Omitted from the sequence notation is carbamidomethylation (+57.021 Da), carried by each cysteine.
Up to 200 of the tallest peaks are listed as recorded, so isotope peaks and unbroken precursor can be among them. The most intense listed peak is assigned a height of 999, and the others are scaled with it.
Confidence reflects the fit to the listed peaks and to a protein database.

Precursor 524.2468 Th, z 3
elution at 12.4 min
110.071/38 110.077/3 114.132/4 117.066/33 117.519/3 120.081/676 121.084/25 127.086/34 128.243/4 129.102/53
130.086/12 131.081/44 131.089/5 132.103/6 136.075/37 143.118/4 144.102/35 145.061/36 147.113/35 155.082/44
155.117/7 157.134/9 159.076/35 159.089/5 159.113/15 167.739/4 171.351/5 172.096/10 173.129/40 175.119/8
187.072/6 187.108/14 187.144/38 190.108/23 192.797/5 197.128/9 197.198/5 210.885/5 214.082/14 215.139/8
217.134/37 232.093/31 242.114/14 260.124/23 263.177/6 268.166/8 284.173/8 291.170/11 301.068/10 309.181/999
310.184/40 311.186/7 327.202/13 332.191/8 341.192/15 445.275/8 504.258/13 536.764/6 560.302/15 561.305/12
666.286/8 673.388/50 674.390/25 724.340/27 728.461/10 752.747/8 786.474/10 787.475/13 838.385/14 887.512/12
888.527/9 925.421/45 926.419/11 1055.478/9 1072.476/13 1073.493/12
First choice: SGSLGPFSNGYYGHK
Estimated probability: 99%
Alternative assignments: n/a
Chemical formula: C71H99N19O22
Precursor error: -1.7 ppm
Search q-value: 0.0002
Precursor neutral mass: 1569.719 Da
Residues the ladder does not order: S1-G2, L4-P6, G10-Y11
Fragment assignments: 120.081 immonium F | 129.102 y1-H2O | 925.421 y8 | 110.071 immonium H | 136.075 immonium Y | 145.061 b2 | 147.113 y1 | 117.066 a2 | 232.093 b3 | 724.340 y6 | 121.084 immonium F iso1 | 341.192 y3 | 214.082 b3-H2O | 838.385 y7 | 504.258 y4 | 1072.476 y9 | 130.086 y1-NH3 | 926.419 y8 iso1 | 268.166 internal-LGP | 284.173 y2 | 666.286 internal-PFSNGY
Likely also present: SATIIDLGGAK, 2+, precursor 523.30. Ions: 159.076 b2 | 260.124 b3 | 332.191 y4 | 445.275 y5 | 560.302 y6 | 673.388 y7 | 786.474 y8

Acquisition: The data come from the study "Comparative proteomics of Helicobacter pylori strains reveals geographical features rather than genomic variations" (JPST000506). Digestion enzyme: trypsin.